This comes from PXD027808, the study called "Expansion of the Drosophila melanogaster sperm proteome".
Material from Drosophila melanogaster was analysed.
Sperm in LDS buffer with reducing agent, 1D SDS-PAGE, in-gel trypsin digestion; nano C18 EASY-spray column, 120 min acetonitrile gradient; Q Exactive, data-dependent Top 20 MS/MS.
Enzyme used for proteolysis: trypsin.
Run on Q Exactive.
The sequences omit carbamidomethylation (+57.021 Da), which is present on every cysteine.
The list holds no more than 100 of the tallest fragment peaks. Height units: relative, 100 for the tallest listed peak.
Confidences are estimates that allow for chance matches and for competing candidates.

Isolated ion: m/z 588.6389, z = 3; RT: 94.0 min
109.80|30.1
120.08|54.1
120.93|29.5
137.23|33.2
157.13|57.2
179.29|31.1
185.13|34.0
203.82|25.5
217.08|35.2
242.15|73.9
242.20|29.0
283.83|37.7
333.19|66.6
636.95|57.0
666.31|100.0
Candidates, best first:
- AILQLISETEWM[+15.9949]WK 60%
Observed mass: 1762.895 Da
Assignments: 157.13 a2; 185.13 b2; 333.19 y2; 666.31 y4